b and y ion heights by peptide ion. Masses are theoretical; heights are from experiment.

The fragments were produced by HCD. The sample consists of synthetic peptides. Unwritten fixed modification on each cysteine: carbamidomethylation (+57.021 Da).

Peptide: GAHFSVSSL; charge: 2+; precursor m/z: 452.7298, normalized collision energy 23
110.071	1	immonium H
129.066	1	b2
132.102	81	y1
219.134	100	y2
266.125	11	b3
300.150	1	b6 2+
306.166	17	y3
343.666	3	b7 2+
387.182	9	b8 2+
405.234	1	y4
413.193	14	b4
492.266	1	y5
500.225	14	b5
599.294	43	b6
686.326	62	b7
773.358	40	b8

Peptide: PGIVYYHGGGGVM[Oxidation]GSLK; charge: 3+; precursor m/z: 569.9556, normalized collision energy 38
147.113	40	y1
155.081	100	b2
260.197	17	y2
268.166	46	b3
347.229	8	y3
367.234	15	b4
404.250	18	y4
508.253	22	y11 2+
530.297	11	b5
551.286	8	y5
579.291	3	b12 2+
589.785	3	y12 2+
693.361	2	b6
720.851	3	y14 2+
821.419	9	y9
878.440	29	y10
1015.499	9	y11
1178.562	3	y12

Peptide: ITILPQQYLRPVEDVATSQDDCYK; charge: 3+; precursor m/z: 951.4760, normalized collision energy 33
147.113	5	y1
215.139	42	b2
310.176	10	y2
328.223	28	b3
441.307	4	b4
470.207	24	y3
585.234	21	y4
700.261	11	y5
828.319	7	y6
891.902	4	y15 2+
915.351	15	y7
948.444	4	y16 2+
1016.399	16	y8
1029.975	9	y17 2+
1087.436	13	y9
1094.005	11	y18 2+
1158.034	7	y19 2+
1186.505	10	y10
1206.560	100	y20 2+
1263.103	14	y21 2+
1301.531	4	y11
1319.645	6	y22 2+
1370.168	3	y23 2+
1626.695	5	y14

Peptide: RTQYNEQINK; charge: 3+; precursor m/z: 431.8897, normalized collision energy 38
147.113	65	y1
258.156	32	b2
261.156	53	y2
374.240	20	y3
386.215	100	b3
549.278	36	b4
663.321	19	b5
745.384	10	y6
792.363	16	b6

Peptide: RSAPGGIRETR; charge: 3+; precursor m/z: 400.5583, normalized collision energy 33
158.092	14	b3 2+
175.119	45	y1
206.619	4	b4 2+
235.130	8	b5 2+
244.140	11	b2
263.640	4	b6 2+
276.167	91	y2
281.159	4	y4 2+
315.178	100	b3
337.701	3	y5 2+
366.212	4	y6 2+
394.722	5	y7 2+
398.233	22	b8 2+
405.209	35	y3
412.230	2	b4
443.249	39	y8 2+
462.754	17	b9 2+
469.252	24	b5
478.767	25	y9 2+
513.278	17	b10 2+
522.283	81	y10 2+
526.273	86	b6
561.310	1	y4
639.357	12	b7
731.416	1	y6
788.437	1	y7

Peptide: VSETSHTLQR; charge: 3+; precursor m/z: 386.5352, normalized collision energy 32
175.119	45	y1
187.108	11	b2
303.178	13	y2
327.688	42	y5 2+
371.204	30	y6 2+
416.262	26	y3
421.728	57	y7 2+
486.249	22	y8 2+
517.309	79	y4
529.765	100	y9 2+
654.368	44	y5
741.400	43	y6
842.448	46	y7

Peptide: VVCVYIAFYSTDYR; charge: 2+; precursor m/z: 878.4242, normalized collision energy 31
175.119	20	y1
199.144	23	b2
338.182	89	y2
359.175	81	b3
458.243	18	b4
554.257	7	y4
621.307	12	b5
641.289	28	y5
804.352	34	y6
951.421	62	y7
1022.458	100	y8
1135.542	52	y9
1298.605	71	y10
1397.674	23	y11
1557.704	15	y12

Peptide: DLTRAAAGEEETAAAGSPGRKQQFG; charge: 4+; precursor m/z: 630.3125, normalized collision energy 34
223.108	17	y2
229.118	31	b2
255.145	4	y6 3+
330.166	4	b3
351.166	6	y3
459.251	32	y8 2+
486.267	13	b4
502.767	13	y9 2+
507.746	6	b10 2+
531.278	41	y10 2+
557.304	13	b5
566.797	58	y11 2+
602.315	100	y12 2+
607.320	5	y5
622.791	6	b12 2+
628.341	32	b6
637.834	51	y13 2+
688.357	41	y14 2+
699.378	38	b7
752.879	15	y15 2+
756.400	33	b8
885.442	39	b9
917.495	24	y8
1004.527	14	y9
1014.485	24	b10
1061.549	16	y10
1132.586	9	y11
1143.528	7	b11
1203.623	7	y12

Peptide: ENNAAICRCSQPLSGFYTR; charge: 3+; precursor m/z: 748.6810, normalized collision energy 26
175.119	1	y1
244.093	12	b2
276.167	1	y2
358.136	9	b3
429.173	11	b4
439.230	3	y3
470.748	51	y8 2+
500.210	7	b5
534.777	1	y9 2+
545.232	1	b9 2+
586.298	3	y4
588.748	4	b10 2+
613.294	4	b6
643.320	17	y5
652.777	13	b11 2+
701.304	3	b12 2+
730.352	43	y6
736.359	9	y12 2+
757.846	3	b13 2+
801.362	2	b14 2+
816.375	48	y13 2+
843.436	8	y7
872.917	46	y14 2+
908.435	65	y15 2+
929.426	1	b8
940.489	100	y8
943.954	22	y16 2+
1000.975	22	y17 2+
1057.997	1	y18 2+
1068.547	3	y9
1089.456	1	b9
1155.579	2	y10
1176.488	3	b10
1304.547	11	b11

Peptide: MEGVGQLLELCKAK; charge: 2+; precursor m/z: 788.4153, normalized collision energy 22
147.113	9	y1
218.150	12	y2
261.090	19	b2
318.112	20	b3
346.245	8	y3
417.180	23	b4
474.202	5	b5
506.276	18	y4
580.329	15	y10 2+
602.260	9	b6
619.360	19	y5
629.863	10	y11 2+
658.374	100	y12 2+
715.344	23	b7
715.363	23	b13 2+
722.895	17	y13 2+
748.402	29	y6
828.428	10	b8
861.486	40	y7
957.471	8	b9
974.570	28	y8
1102.629	10	y9
1159.650	59	y10
1230.586	5	b11
1258.719	2	y11
1315.740	11	y12
1358.681	5	b12
1429.718	8	b13

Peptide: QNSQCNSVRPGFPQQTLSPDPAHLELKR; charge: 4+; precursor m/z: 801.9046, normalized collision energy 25
175.119	23	y1
243.109	22	b2
398.245	13	y6 2+
458.199	13	b4
482.290	100	y8 2+
545.341	11	y4
588.330	42	y10 2+
610.667	34	y16 3+
631.846	23	y11 2+
711.048	22	y19 3+
738.912	19	y13 2+
763.082	38	y20 3+
825.115	24	y22 3+
887.426	12	b24 3+
915.497	25	y16 2+
916.473	51	y24 3+
963.573	35	y8
988.170	29	y26 3+
1066.068	19	y19 2+
1175.653	39	y10
1262.685	13	y11

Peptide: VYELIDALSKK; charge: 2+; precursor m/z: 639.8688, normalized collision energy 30
147.113	8	y1
263.139	61	b2
275.208	4	y2
362.240	10	y3
392.182	45	b3
444.282	2	y8 2+
475.324	5	y4
505.266	14	b4
508.803	15	y9 2+
546.361	17	y5
590.335	41	y10 2+
618.350	1	b5
661.388	39	y6
733.377	1	b6
774.472	54	y7
804.414	2	b7
887.556	57	y8
1016.599	100	y9
1179.662	15	y10